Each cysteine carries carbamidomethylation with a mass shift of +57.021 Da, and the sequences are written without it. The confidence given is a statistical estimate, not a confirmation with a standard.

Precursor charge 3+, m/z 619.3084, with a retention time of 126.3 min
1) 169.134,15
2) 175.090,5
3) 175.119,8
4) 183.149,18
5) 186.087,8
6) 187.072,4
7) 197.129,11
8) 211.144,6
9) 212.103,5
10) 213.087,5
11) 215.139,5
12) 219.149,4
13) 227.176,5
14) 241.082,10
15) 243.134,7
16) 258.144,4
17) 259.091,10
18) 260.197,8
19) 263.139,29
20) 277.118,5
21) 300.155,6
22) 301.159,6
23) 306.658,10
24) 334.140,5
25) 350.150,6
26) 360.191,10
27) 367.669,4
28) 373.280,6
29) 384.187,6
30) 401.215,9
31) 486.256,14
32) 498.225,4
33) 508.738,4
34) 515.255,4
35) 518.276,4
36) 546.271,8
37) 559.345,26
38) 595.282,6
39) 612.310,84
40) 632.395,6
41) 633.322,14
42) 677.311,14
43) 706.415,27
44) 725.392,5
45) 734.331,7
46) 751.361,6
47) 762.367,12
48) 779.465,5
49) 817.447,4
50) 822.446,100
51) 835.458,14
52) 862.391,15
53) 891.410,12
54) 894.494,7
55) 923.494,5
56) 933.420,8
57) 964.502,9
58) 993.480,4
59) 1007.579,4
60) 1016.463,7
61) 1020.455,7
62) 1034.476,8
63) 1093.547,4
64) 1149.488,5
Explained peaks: {"822.446": "y7", "612.310": "y5", "263.139": "internal VY", "183.149": "internal PI-CO", "169.134": "a2", "862.391": "b7", "677.311": "b5", "197.129": "b2", "306.658": "y5²⁺", "360.191": "b3", "401.215": "y3", "186.087": "internal GQ", "175.119": "y1", "1034.476": "b9", "546.271": "b4", "933.420": "b8", "734.331": "b6", "1016.463": "b9-H2O", "211.144": "internal PI", "350.150": "internal YW", "384.187": "y3-NH3", "595.282": "y5-NH3", "725.392": "y6", "923.494": "y8", "212.103": "internal PN", "498.225": "y4-NH3", "518.276": "a4", "515.255": "y4"}
Match: PVYWMGQATPIPNPER - 0.99
Mods: none
Formula: C85H126N22O23S
Theoretical neutral mass: 1854.9087 Da
Intensity explained: 60%

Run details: In terms of species, the sample is from Aquifex aeolicus. Conditions of this sample: strain: VF5; material: cells; medium: SME mineral medium with thiosulfate under H2/CO2; time: late exponential phase; extract: total protein extract (5% SDS), S-Trap digestion. Digestion of the proteins employed trypsin. Acquisition details: instrument Q Exactive, fragmentation HCD.